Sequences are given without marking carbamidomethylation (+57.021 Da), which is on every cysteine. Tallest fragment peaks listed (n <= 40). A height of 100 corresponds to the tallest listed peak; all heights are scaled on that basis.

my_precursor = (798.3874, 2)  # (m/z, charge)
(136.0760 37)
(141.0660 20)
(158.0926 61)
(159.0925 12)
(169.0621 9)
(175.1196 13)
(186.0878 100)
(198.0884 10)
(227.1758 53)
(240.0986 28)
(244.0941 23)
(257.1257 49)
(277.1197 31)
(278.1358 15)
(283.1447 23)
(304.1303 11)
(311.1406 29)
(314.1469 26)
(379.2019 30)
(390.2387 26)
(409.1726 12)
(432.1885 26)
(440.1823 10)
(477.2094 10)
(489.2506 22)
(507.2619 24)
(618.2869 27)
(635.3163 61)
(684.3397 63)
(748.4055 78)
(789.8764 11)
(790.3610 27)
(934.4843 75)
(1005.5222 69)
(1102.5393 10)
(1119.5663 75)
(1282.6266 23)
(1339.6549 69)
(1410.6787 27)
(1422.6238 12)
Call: NAAGYNAWLQQTMK [99%]
Mods: none | Chemical formula: C70H106N20O21S | Monoisotopic mass: 1594.7562 Da | Cleavages seen: 10 of 13 | From protein: Lytic murein transglycosylase, hypothetical (BruAb1_1807, Q57B61) | Taxon: Brucella abortus | Measured neutral mass: 1594.760 Da | Stretches of unproven order: N1-A2, T12-K14
Assignments:
  136.0760 Y immonium
  158.0926 a2
  159.0925 W immonium
  169.0621 b2-NH3
  186.0878 b2
  240.0986 b3-NH3
  257.1257 b3
  314.1469 b4
  379.2019 y3
  477.2094 b5
  489.2506 y4-H2O
  507.2619 y4
  618.2869 y5-NH3
  635.3163 y5
  748.4055 y6
  789.8764 precursor-NH3^2+
  934.4843 y7
  1005.5222 y8
  1102.5393 y9-NH3
  1119.5663 y9
  1282.6266 y10
  1339.6549 y11
  1410.6787 y12

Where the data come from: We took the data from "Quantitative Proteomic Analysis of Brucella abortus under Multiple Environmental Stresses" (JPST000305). Sample species: Brucella abortus. Recorded for this sample: strain: 104-M; material: cells. Proteins were proteolysed with trypsin. Acquired on Q Exactive.